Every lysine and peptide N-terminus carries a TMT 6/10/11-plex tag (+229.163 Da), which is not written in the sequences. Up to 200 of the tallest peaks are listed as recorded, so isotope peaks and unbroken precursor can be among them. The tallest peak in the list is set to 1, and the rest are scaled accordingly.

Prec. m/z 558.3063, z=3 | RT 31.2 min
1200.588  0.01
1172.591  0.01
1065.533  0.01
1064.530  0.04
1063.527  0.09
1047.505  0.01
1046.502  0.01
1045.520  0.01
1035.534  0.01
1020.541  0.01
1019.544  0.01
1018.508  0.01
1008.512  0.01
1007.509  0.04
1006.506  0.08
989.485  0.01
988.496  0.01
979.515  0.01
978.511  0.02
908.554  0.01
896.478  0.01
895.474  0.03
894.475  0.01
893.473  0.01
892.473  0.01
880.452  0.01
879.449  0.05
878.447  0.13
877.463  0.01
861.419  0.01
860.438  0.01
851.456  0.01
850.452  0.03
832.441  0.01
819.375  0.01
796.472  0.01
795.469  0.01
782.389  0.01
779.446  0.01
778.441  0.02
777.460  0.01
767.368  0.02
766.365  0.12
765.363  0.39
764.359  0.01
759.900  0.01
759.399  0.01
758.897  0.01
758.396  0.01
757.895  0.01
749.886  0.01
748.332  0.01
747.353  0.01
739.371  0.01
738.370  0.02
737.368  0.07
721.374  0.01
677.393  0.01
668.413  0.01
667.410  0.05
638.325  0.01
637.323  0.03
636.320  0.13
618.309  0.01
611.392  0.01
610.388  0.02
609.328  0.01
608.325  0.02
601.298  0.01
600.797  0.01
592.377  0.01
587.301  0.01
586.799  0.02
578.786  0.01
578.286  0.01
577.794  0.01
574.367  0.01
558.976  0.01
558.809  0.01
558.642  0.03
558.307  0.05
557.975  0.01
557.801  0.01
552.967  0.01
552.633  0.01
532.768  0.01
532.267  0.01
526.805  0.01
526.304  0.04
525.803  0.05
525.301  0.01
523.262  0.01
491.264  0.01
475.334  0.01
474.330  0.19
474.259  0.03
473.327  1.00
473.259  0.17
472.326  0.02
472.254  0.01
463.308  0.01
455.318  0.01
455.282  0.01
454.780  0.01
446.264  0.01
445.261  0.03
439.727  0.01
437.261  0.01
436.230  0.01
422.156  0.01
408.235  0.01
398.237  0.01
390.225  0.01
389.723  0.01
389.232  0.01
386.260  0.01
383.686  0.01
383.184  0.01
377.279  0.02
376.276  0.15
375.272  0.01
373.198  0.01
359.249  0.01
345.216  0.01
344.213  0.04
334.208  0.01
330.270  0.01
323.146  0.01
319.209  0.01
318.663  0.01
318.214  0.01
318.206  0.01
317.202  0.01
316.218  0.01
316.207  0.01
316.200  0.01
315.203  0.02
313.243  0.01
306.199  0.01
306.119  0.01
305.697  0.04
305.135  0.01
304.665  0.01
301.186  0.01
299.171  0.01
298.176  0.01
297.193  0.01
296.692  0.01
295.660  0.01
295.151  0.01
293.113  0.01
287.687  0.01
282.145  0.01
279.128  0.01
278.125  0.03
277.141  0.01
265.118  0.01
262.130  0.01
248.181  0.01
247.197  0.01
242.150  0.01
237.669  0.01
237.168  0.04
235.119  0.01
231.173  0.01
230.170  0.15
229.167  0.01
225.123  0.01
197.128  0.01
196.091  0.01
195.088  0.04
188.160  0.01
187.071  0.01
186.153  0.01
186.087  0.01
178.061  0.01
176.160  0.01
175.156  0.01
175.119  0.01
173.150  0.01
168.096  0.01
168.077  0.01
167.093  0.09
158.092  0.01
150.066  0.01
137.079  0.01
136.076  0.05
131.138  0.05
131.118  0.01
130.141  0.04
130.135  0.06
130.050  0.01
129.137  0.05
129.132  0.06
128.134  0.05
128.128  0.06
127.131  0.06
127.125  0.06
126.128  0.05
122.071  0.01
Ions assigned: tag reporter 126.13, tag reporter 127.13, tag reporter 127.13, tag reporter 128.13, tag reporter 128.13, tag reporter 129.13, tag reporter 129.14, tag reporter 130.14, tag reporter 130.14, tag reporter 131.14, Imm-Y 136.08, Imm-Y iso1 137.08, int. QG-CO 158.09, int. GH-CO 167.09, int. GH-CO iso1 168.10, int. QG 186.09, int. GH 195.09, int. GH iso1 196.09, cleaved tag 230.17, cleaved tag iso1 231.17, int. HP 235.12, y2++ 237.17, y2++ iso1 237.67, int. LQ 242.15, int. EY-CO 265.12, int. EY 293.11, int. LQG 299.17, y3++ 305.70, y3++ iso1 306.20, a1 316.22, int. QGH 323.15, y4++ 334.21, b1 344.21, b1 iso1 345.22, y1-NH3 359.25, y1 376.28, y1 iso1 377.28, y5-NH3++ 389.72, y5-NH3++ iso1 390.23, y5++ 398.24, int. EYE 422.16, int. LQGH 436.23, a2 445.26, a2 iso1 446.26, y6++ 454.78, y6++ iso1 455.28, y2-H2O 455.32, b2 473.26, y2 473.33, b2 iso1 474.26, y2 iso1 474.33, y2 iso2 475.33, precursor-NH3+++ 552.63, precursor-NH3+++ iso1 552.97, precursor+++ 558.31, precursor+++ iso1 558.64, precursor+++ iso2 558.98, y3-H2O 592.38, b8++ 600.80, b8++ iso1 601.30, a3 608.33, a3 iso1 609.33, y3 610.39, y3 iso1 611.39, b3-H2O 618.31, b3 636.32, b3 iso1 637.32, b3 iso2 638.33, y4 667.41, y4 iso1 668.41, a4 737.37, a4 iso1 738.37, a4 iso2 739.37, b4-H2O 747.35, b4-NH3 748.33, b4 765.36, b4 iso1 766.37, b4 iso2 767.37, y5-NH3 778.44, y5-NH3 iso1 779.45, y5 795.47, y5 iso1 796.47, a5 850.45, a5 iso1 851.46, b5-H2O 860.44, b5-NH3 861.42, b5 878.45, b5 iso1 879.45, b5 iso2 880.45, y6 908.55, a6 978.51, a6 iso1 979.52, b6-H2O 988.50, b6-NH3 989.49, b6 1006.51, b6 iso1 1007.51, b6 iso2 1008.51, a7 1035.53, b7-H2O 1045.52, b7-NH3 1046.50, b7-NH3 iso1 1047.51, b7 1063.53, b7 iso1 1064.53, b7 iso2 1065.53, a8 1172.59, b8 1200.59
Call: NEYELQGHPK - confident, 99%
Mods: only the fixed ones; Calculated mass: 1671.8986 Da; Matched intensity: 86%; Bonds covered: 9 of 9; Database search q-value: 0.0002; Protein: Muscle-specific protein 300 kDa (Msp300, M9MRD1); Protein positions: 6861-6870; Species: Drosophila melanogaster; Observed mass: 1671.897 Da; Order not fixed by the main ion series: none

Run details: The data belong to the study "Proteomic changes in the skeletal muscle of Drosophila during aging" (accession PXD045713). This one is from Drosophila melanogaster. Experimental condition: run type: fraction series; strain: w1118; material: thorax (skeletal muscle), male; mixed conditions: age 1 week and 8 weeks; fraction: 5. The digestion used trypsin. The fragmentation method was HCD, and the measurements were made on Orbitrap Fusion.